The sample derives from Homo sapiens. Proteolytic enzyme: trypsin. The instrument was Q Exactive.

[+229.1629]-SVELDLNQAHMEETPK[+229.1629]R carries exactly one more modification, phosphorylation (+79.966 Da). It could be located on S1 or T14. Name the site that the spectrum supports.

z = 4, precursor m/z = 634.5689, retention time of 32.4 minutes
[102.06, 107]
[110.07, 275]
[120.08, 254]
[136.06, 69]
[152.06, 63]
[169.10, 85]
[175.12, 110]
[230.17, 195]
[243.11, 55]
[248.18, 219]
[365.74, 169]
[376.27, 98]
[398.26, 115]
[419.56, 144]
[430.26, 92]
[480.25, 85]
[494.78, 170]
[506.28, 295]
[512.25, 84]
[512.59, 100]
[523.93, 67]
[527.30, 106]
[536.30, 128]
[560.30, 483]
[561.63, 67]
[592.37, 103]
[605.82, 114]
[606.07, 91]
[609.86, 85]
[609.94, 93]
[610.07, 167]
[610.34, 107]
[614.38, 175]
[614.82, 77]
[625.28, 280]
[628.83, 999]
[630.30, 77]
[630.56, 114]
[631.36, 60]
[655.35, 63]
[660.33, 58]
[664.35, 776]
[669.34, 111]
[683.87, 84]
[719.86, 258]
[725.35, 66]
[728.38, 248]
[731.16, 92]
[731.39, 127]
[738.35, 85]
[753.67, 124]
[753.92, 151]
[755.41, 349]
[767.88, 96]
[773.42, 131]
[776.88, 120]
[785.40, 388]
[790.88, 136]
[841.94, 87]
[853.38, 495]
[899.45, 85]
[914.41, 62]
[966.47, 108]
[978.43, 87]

Site = S1; peptide = [+229.1629]-S[+79.9663]VELDLNQAHMEETPK[+229.1629]R. Evidence: y8^2 at 628.83, y9^2 at 664.35 and b5 at 853.38. Fits S1. Does not fit T14.

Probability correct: 99%
Peaks accounted for:
628.83 y8^2
664.35 y9^2
853.38 b5
560.30 y7^2
785.40 y11^2
755.41 b5-H3PO4
625.28 b3
110.07 immonium H
719.86 y10-NH3^2
728.38 y10^2
230.17 whole tag
494.78 y6^2
365.74 y4^2
610.07 precursor-H3PO4^4
419.56 y8^3
776.88 y11-NH3^2
398.26 b2-H3PO4
175.12 y1
966.47 b6
102.06 immonium E
527.30 b3-H3PO4
430.26 y5^2
841.94 y12^2
738.35 b4
899.45 y13^2
523.93 y11^3
561.63 y12^3
655.35 y9-H2O^2
243.11 internal-NQ